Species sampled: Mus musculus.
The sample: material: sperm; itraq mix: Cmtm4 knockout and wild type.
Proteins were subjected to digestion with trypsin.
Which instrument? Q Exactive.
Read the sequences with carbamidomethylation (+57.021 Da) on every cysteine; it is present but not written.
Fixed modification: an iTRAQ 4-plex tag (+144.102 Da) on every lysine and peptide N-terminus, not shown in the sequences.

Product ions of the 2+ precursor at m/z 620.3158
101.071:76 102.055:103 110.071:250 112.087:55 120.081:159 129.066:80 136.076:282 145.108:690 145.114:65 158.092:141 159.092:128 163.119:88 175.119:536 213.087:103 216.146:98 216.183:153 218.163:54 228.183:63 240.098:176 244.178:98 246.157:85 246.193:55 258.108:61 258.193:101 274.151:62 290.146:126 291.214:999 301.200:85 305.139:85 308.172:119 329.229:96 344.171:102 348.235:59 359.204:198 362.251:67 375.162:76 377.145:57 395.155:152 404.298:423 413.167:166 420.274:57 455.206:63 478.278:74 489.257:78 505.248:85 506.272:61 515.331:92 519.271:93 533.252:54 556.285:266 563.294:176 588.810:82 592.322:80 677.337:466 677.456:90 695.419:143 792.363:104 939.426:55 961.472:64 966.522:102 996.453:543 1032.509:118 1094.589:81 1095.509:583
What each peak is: 175.119 = y(1)+ +R, 489.257 = y(3)+ +QW, 677.337 = y(5)+ +ST, 792.363 = y(6)+ +D, 939.426 = y(7)+ +F, 996.453 = y(8)+ +G, 244.178 = b(1)+ +V, 301.200 = b(2)+ +G, 563.294 = b(4)+ +FD, 158.092 = y(1)-NH3+, 344.171 = y(2)-NH3+, 216.183 = a(1)+, 420.274 = a(3)+, 101.071 = Q immonium, 112.087 = R-NH3 immonium, 120.081 = F immonium, 159.092 = W immonium, 145.108 = whole tag
Best candidate: VGFDSTQWR (prob. 0.99)
Formula: C53[13C]3H82N15[15N]O16
Precursor mass error: +0.4 ppm
Protein match: Ribitol-5-phosphate transferase FKTN (Fktn, Q8R507)
Organism: Mus musculus
Order taken from the database: S5-T6, Q7-W8